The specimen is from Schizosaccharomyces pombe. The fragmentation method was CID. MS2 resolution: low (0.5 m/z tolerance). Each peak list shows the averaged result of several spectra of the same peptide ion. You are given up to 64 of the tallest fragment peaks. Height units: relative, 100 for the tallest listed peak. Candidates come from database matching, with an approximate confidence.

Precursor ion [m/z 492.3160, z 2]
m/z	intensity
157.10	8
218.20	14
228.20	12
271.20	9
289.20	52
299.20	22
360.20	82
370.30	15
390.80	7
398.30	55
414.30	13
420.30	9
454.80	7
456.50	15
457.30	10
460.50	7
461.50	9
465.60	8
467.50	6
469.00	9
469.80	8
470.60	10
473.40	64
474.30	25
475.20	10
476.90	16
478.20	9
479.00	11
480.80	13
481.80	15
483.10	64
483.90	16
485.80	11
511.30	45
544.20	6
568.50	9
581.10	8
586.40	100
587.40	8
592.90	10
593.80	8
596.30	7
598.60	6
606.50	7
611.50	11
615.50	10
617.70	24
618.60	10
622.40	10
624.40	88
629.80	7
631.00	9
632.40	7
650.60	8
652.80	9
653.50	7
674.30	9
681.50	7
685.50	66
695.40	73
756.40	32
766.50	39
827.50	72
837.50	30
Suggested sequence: GVAAVLLAAAK [0.99]
Formula: C45H82N12O12
Calculated mass: 982.6175 Da
Intensity explained: 71%
Bonds covered: 9 of 10
Organism: Schizosaccharomyces pombe
Interpreted peaks: b2 (157.10), y2 (218.20), b3 (228.20), a4 or y3-H2O (271.20), y3 (289.20), b4 (299.20), y4 (360.20), b5 (398.30), y9++ (414.30), y5 (473.40), y5 isotope (474.30), precursor-H2O++ (483.10), b6 (511.30), y6 (586.40), y6 isotope (587.40), b7-H2O (606.50), b7 (624.40), y7 (685.50), b8 (695.40), y8 (756.40), b9 (766.50), y9 (827.50), b10 (837.50)